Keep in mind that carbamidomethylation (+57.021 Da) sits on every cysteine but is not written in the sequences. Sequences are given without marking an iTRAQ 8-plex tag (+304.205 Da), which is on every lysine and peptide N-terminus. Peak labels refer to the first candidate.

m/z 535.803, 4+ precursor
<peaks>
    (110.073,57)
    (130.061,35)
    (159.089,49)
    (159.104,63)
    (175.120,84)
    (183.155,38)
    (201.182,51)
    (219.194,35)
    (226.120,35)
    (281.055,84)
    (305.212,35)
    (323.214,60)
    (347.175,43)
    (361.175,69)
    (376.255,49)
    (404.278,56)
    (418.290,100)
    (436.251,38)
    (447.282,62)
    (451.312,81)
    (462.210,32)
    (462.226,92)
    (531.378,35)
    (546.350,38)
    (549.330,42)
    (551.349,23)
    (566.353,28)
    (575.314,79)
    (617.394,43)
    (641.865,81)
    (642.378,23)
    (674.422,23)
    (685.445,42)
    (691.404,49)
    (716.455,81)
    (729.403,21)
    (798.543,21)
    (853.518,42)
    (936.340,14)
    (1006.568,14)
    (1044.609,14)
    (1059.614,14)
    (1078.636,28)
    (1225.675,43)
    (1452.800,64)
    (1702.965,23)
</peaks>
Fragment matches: 418.290 is b(1), 462.226 is y(4), 175.120 is y(1), 641.865 is b(9)(2+), 716.455 is b(4), 575.314 is y(5), 1452.800 is b(11), 110.073 is immonium H, 691.404 is b(10)(2+), 853.518 is b(5), 531.378 is b(2), 305.212 is intact tag, 1078.636 is b(7)
Candidates:
  LLANHPQFGVALLTADR: 99%
Cleavages seen: 11 of 16 | Precursor neutral mass: 2139.183 Da

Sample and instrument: organism=Arachis hypogaea. The sample: run type: fraction series; material: shell; extract: high-pH reversed-phase peptide fraction; itraq channels: mixed treatment conditions. Proteins were subjected to digestion with trypsin. The spectra were recorded on TripleTOF 5600.